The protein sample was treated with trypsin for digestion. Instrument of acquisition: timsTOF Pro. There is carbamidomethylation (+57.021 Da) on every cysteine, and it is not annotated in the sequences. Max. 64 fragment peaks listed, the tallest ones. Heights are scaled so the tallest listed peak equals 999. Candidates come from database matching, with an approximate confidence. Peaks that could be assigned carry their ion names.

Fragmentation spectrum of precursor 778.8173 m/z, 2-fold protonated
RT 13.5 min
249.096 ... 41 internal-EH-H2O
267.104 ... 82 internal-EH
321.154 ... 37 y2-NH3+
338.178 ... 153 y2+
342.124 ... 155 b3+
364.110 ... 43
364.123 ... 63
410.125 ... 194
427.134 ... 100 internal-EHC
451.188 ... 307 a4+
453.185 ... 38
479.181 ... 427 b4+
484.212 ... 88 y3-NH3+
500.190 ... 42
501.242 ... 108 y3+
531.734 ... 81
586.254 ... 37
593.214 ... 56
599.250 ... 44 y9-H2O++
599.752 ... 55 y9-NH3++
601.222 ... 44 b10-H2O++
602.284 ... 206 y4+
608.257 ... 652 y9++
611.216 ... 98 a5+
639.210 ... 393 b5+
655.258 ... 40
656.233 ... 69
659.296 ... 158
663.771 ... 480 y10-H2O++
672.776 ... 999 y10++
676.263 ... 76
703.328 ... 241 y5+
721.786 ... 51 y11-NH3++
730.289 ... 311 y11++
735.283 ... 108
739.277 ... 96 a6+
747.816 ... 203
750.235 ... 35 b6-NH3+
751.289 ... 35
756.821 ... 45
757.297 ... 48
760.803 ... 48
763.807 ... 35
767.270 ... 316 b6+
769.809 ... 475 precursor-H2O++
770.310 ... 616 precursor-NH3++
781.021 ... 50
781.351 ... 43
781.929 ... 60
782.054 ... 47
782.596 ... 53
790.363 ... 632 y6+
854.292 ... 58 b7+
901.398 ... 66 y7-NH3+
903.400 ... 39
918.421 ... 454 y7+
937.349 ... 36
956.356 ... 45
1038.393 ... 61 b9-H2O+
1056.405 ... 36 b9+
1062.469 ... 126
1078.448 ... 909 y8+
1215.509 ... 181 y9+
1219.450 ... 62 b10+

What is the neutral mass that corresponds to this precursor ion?
It comes to 1555.620 Da, via (m/z − 1.00728) × 2.

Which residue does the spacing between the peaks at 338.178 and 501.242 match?
The step is 163.064; tyrosine (Y) has residue mass 163.063 and matches it.

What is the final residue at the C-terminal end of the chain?
Arginine (R).

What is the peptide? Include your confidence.
#1 PDEHCQSTTYYR (very strong)

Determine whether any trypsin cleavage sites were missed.
None were missed.

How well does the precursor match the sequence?
Calculated m/z 778.8254 implies an error of -10.3 ppm.

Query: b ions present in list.
b3, b4, b5, b6, b7, b9 and b10.

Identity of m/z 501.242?
At m/z 501.242 the ion is y3+, which denotes the last 3 residues (YYR), charge 1+.